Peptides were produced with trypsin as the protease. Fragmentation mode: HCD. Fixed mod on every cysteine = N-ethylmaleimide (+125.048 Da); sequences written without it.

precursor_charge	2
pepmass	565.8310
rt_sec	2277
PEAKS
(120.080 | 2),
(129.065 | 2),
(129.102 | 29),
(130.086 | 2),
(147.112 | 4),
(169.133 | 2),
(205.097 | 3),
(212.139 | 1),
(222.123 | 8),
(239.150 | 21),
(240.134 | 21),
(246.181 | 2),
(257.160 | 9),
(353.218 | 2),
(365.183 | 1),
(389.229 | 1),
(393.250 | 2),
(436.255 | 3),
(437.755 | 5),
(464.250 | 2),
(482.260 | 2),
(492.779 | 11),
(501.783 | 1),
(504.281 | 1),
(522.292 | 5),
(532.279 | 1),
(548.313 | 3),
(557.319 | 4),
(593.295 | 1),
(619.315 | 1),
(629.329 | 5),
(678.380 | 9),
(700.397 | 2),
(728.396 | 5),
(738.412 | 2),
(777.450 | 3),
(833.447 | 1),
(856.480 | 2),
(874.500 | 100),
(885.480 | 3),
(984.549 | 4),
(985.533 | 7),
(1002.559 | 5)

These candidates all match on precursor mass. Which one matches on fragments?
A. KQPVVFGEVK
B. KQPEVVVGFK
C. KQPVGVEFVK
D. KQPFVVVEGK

Answer C: KQPVGVEFVK. Matched b and y ion counts: 13 for A, 10 for B, 16 for C and 10 for D.

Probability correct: 99%
Fragment annotation: 120.080 [F immonium], 129.102 [y1-H2O], 130.086 [y1-NH3], 147.112 [y1], 239.150 [b2-H2O], 240.134 [b2-NH3], 246.181 [y2], 257.160 [b2], 353.218 [internal-PVGV], 389.229 [y7^2], 393.250 [y3], 436.255 [b4-NH3], 437.755 [y8^2], 482.260 [internal-PVGVE], 492.779 [b9^2], 501.783 [y9^2], 504.281 [y4-H2O], 522.292 [y4], 557.319 [precursor-NH3^2], 629.329 [internal-PVGVEF], 678.380 [y6], 738.412 [b7], 777.450 [y7], 874.500 [y8], 885.480 [b8], 984.549 [b9], 985.533 [y9-NH3], 1002.559 [y9]